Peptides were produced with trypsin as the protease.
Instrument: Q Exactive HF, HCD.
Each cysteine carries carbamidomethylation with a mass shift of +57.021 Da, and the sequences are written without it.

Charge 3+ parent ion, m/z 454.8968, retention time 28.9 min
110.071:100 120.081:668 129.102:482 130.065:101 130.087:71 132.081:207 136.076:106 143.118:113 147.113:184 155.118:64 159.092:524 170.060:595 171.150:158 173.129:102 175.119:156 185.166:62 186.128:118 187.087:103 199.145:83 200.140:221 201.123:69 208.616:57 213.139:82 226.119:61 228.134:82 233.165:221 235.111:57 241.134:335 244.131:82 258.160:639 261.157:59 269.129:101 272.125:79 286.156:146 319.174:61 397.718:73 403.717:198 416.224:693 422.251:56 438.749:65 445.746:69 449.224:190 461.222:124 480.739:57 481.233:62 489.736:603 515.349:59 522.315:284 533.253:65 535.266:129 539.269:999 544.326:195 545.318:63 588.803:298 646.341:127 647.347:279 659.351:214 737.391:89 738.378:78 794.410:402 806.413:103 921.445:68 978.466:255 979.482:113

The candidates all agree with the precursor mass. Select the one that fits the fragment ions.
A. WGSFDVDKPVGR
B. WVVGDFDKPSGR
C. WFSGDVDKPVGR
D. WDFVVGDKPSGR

Answer B: WVVGDFDKPSGR. The b and y ion matches total 2 for A, 15 for B, 2 for C and 7 for D.

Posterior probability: 99%
Identified fragments:
  120.081 immonium F
  159.092 immonium W
  171.150 int VV-CO
  175.119 y(1)
  199.145 int VV
  208.616 y(4)²⁺
  244.131 int DK
  258.160 a(2)
  272.125 int VGD
  286.156 b(2)
  319.174 y(3)
  403.717 y(7)²⁺
  416.224 y(4)
  449.224 precursor-NH3³⁺
  461.222 y(8)²⁺
  480.739 y(9)-H2O²⁺
  489.736 y(9)²⁺
  539.269 y(10)²⁺
  544.326 y(5)
  588.803 y(11)²⁺
  659.351 y(6)
  806.413 y(7)
  921.445 y(8)
  978.466 y(9)